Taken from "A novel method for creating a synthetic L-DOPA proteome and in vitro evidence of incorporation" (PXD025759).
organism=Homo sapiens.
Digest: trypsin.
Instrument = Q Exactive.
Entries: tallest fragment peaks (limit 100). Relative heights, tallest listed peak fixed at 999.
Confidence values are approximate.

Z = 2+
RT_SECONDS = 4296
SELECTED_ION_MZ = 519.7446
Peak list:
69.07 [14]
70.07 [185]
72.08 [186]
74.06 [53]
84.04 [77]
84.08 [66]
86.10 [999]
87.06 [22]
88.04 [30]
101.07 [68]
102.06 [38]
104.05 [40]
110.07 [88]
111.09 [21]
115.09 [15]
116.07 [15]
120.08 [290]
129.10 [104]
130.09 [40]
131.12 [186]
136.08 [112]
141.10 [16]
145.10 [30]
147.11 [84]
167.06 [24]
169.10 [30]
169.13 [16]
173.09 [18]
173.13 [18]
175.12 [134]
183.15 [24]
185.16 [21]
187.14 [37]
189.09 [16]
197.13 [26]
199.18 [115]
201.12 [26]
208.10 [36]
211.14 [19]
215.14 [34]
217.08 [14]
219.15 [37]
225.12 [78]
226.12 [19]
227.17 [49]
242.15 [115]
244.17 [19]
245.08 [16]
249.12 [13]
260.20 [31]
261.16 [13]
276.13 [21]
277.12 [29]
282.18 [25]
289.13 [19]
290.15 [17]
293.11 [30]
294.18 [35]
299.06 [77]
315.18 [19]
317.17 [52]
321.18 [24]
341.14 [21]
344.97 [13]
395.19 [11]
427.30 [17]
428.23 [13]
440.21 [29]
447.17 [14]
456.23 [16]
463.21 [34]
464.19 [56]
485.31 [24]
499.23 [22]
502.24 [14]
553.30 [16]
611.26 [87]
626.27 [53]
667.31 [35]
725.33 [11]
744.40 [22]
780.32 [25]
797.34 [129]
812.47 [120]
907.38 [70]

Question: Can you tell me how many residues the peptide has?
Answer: Its length is 7 residues.

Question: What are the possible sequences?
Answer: LQWFC[+71.0371]DR [0.99]

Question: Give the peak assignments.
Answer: {"84.04": "immonium Q-NH3", "86.10": "immonium L/I", "88.04": "immonium D", "101.07": "immonium Q", "120.08": "immonium F", "175.12": "y1", "225.12": "b2-NH3", "242.15": "b2", "290.15": "y2", "428.23": "b3", "447.17": "y3-NH3", "464.19": "y3", "611.26": "y4", "797.34": "y5", "907.38": "y6-H2O"}